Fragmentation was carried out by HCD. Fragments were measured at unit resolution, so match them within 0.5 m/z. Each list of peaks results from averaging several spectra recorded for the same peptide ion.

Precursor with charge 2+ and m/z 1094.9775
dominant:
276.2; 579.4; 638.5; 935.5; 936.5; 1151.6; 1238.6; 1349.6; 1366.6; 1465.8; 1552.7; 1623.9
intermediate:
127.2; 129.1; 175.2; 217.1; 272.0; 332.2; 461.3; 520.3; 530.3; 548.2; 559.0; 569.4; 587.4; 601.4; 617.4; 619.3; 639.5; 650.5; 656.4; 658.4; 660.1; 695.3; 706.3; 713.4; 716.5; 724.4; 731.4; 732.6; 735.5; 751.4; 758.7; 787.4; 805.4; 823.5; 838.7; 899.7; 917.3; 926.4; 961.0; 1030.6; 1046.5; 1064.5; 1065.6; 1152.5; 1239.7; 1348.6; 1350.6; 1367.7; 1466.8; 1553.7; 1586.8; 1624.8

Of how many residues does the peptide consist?
The peptide is 21 residues long.

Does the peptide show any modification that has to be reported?
No, none to report.

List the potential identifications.
SEDSFASVQSSEPSTASTDTR
Probability: 99%

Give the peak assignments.
y1 (175.2); b2 (217.1); y2 (276.2); b3 (332.2); b5-H2O (548.2); y5 (579.4); b6-H2O (619.3); y6 (650.5); b7-H2O (706.3); b7 (724.4); y7 (751.4); b8-H2O (805.4); b8 (823.5); y9 (935.5); y9 iso1 (936.5); y10-H2O (1046.5); y10 (1064.5); y10 iso1 (1065.6); y11 (1151.6); y11 iso1 (1152.5); y12 (1238.6); y12 iso1 (1239.7); y13-H2O (1348.6); y13-NH3 (1349.6); y13-NH3 iso1 (1350.6); y13 (1366.6); y13 iso1 (1367.7); y14 (1465.8); y14 iso1 (1466.8); y15 (1552.7); y15 iso1 (1553.7); y16 (1623.9); y16 iso1 (1624.8)

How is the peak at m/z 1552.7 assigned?
The ion y15 gives the peak at m/z 1552.7; it corresponds to the last 15 residues (SVQSSEPSTASTDTR), charge 1+.

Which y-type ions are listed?
y1, y2, y5, y6, y7, y9, y10, y11, y12, y13, y14, y15 and y16.